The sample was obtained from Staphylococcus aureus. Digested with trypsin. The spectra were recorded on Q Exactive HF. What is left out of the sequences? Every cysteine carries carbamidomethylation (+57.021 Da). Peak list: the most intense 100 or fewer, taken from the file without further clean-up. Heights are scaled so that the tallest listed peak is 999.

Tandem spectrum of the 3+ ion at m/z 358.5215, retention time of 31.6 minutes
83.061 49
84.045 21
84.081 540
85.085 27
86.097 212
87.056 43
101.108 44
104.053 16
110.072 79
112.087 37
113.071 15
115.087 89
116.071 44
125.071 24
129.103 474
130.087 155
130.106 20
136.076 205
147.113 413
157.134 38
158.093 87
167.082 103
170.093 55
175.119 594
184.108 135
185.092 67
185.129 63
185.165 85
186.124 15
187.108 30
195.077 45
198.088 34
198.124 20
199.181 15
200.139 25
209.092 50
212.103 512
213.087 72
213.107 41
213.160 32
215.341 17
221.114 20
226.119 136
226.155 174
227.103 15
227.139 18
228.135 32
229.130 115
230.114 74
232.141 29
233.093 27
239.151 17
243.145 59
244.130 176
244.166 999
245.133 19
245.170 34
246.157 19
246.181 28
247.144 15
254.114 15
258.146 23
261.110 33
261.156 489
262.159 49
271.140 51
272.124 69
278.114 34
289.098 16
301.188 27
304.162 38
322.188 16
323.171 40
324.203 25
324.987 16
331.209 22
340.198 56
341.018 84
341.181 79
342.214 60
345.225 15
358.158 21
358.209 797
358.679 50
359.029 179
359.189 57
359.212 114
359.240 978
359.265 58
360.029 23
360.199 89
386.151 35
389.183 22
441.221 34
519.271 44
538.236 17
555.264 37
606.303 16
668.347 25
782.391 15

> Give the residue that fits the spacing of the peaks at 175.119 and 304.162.
They sit 129.043 apart, and that matches glutamate (E) (residue mass 129.043).

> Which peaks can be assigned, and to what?
175.119 [y1 +R], 304.162 [y2 +E], 441.221 [y3 +H], 221.114 [y3(2+)], 555.264 [y4 +N], 668.347 [y5 +L], 782.391 [y6 +N], 158.093 [y1-NH3], 538.236 [y4-NH3], 389.183 [b3-NH3], 101.108 [a1], 84.045 [immonium E-H2O], 84.081 [immonium K-NH3], 86.097 [immonium L/I], 87.056 [immonium N], 110.072 [immonium H], 112.087 [immonium R-NH3], 136.076 [immonium Y], 85.085 [immonium K-NH3+i]

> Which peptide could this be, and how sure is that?
- KYNLNHER (confidence 99%)

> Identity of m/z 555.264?
What appears at m/z 555.264 is y4, namely the last 4 residues (NHER), charge 1+.

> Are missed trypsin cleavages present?
1, C-terminal to K1.